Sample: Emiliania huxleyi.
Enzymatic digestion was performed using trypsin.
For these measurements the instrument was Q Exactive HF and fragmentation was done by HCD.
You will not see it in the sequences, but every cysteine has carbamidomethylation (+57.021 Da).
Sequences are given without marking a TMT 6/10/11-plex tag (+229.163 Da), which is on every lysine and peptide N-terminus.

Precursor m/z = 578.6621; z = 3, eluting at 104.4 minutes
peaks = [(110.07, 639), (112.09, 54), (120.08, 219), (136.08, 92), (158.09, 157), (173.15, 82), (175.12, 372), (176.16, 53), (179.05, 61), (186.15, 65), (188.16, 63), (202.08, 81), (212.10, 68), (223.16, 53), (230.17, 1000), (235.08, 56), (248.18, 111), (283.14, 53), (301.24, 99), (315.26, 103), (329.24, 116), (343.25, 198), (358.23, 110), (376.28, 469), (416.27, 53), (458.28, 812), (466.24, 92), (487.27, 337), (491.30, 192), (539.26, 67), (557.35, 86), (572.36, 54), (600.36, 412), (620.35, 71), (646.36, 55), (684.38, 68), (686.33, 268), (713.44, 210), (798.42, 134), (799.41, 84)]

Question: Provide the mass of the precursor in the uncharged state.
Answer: The value is 1732.964 Da, the product of (m/z − 1.00728) and 3.

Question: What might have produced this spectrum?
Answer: QELIISNSEDK
Estimated probability: 0.99

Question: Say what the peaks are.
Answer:
| m/z | ion |
|---|---|
| 230.17 | whole tag |
| 358.23 | b1 |
| 376.28 | y1 |
| 487.27 | b2 |
| 491.30 | y2 |
| 572.36 | a3 |
| 600.36 | b3 |
| 620.35 | y3 |
| 713.44 | b4 |

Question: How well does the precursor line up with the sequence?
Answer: The calculated m/z comes out at 578.6610, for an error of +1.8 ppm.

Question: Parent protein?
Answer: Coatomer subunit alpha (COPA1-1, R1BBF2), residues 288 to 298; it is shared, with other genes numbering 3.

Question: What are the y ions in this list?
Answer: y1, y2 and y3.